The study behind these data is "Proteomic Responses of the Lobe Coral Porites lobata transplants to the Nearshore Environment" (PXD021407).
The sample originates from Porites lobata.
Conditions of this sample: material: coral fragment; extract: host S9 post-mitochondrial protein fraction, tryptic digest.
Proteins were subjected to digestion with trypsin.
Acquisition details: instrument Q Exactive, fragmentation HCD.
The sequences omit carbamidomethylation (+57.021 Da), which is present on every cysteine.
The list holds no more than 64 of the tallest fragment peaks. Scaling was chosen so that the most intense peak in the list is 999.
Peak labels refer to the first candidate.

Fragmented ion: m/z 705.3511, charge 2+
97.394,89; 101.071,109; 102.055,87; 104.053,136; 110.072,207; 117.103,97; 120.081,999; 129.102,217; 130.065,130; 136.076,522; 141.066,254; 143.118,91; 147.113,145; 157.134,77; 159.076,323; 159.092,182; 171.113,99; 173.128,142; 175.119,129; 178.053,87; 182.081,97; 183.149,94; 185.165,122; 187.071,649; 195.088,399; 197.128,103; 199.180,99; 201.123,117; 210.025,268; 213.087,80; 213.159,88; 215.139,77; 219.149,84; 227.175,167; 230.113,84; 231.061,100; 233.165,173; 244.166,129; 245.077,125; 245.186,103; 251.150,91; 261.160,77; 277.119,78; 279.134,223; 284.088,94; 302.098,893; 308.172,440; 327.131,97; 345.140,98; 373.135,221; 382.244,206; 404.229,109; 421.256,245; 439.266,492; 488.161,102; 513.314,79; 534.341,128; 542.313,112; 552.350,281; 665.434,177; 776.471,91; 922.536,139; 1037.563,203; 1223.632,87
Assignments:
101.071 immonium Q
102.055 immonium E
110.072 immonium H
159.076 a2
187.071 b2
227.175 y2-H2O
245.186 y2
284.088 b3-H2O
302.098 b3
308.172 int. LGH
345.140 a4
373.135 b4
382.244 y3
421.256 y4-H2O
439.266 y4
488.161 b5
552.350 y5
665.434 y6
776.471 y7-NH3
922.536 y8
1037.563 y9
1223.632 y11
Proposed sequence: ADDADEQLLGHLL (99%)
Modified residues: none | Elemental formula: C60H96N16O23 | Mass error: +3.0 ppm | Share of listed intensity explained: 45% | Observed mass: 1408.688 Da | Specificity: one end was not made by the enzyme | Order taken from the database: A1-D2, E6-Q7